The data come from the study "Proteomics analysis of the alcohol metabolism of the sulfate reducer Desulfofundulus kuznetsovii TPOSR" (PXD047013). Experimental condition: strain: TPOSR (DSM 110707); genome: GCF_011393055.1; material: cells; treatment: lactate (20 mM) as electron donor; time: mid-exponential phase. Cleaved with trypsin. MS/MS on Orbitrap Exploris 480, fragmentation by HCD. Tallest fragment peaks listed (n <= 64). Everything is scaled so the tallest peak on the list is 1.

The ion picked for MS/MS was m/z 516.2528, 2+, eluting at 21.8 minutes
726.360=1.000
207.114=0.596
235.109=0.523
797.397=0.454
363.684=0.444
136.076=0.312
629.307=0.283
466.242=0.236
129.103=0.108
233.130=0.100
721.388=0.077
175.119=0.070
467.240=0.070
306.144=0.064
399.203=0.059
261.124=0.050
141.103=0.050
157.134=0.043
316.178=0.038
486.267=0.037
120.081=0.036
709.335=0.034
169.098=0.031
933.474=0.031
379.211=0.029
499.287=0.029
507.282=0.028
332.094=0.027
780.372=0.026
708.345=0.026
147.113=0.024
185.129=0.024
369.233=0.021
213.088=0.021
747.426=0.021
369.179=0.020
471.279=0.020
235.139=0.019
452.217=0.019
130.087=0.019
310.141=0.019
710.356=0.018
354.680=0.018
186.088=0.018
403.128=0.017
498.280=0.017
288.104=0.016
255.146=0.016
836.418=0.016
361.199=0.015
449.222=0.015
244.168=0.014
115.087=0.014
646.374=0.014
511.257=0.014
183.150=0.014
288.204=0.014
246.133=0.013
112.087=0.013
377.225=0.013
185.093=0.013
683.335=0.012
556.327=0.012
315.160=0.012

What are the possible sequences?
AYAPYSGFR
Est. probability: 99%

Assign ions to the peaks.
112.09: imm R-NH3, 120.08: imm F, 136.08: imm Y, 141.10: AP-CO internal, 169.10: AP internal, 175.12: y1, 207.11: a2, 233.13: PY-CO internal, 235.11: b2, 261.12: PY internal, 306.14: b3, 315.16: y5²⁺, 354.68: y6-H2O²⁺, 361.20: y3-H2O, 363.68: y6²⁺, 379.21: y3, 399.20: y7²⁺, 466.24: y4, 629.31: y5, 708.35: y6-H2O, 709.34: y6-NH3, 726.36: y6, 780.37: y7-NH3, 797.40: y7

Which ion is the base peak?
At m/z 726.360: y6, corresponding to the last 6 residues (PYSGFR), charge 1+.